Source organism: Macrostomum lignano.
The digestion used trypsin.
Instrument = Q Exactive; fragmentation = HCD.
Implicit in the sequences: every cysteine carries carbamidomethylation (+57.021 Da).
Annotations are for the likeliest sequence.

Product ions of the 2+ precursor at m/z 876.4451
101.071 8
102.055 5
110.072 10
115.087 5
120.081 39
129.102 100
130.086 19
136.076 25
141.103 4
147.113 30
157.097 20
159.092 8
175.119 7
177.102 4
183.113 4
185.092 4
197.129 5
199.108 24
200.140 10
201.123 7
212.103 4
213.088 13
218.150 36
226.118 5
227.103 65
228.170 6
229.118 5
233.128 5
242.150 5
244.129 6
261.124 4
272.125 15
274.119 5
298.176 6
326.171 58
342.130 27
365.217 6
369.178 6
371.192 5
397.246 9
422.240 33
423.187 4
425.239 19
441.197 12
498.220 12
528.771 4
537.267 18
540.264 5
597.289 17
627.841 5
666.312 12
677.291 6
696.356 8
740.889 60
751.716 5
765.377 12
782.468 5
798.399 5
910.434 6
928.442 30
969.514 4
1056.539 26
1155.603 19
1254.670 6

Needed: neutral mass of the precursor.
That works out to 1750.876 Da: (m/z − 1.00728) × 2.

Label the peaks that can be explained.
147.113 -> y1 +K, 218.150 -> y2 +A, 365.217 -> y3 +F, 422.240 -> y4 +G, 537.267 -> y5 +D, 666.312 -> y6 +E, 765.377 -> y7 +V, 928.442 -> y8 +Y, 1056.539 -> y9 +K, 528.771 -> y9^2, 1155.603 -> y10 +V, 1254.670 -> y11 +V, 627.841 -> y11^2, 740.889 -> y13^2 +PE, 798.399 -> y14^2 +D, 157.097 -> b2 +GV, 272.125 -> b3 +D, 369.178 -> b4 +P, 498.220 -> b5 +E, 597.289 -> b6 +V, 696.356 -> b7 +V, 130.086 -> y1-17, 200.140 -> y2-18, 201.123 -> y2-17, 910.434 -> y8-18, 969.514 -> b9-18, 129.102 -> a2, 244.129 -> a3, 185.092 -> int. DP-28, 199.108 -> int. PE-28, 213.088 -> int. DP, 227.103 -> int. PE, 228.170 -> int. VK, 229.118 -> int. EV, 326.171 -> int. PEV, 342.130 -> int. DPE, 425.239 -> int. PEVV, 441.197 -> int. VDPE, 102.055 -> imm E, 120.081 -> imm F, 136.076 -> imm Y

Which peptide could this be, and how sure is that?
* GVDPEVVKYVEDGFAK - 99%

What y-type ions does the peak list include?
y1, y2, y3, y4, y5, y6, y7, y8, y9, y10, y11, y13 and y14.

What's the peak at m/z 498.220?
It is b5 at m/z 498.220: the first 5 residues (GVDPE), charge 1+.

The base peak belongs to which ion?
The peak at m/z 129.102 is a2: the first 2 residues (GV), charge 1+, minus CO.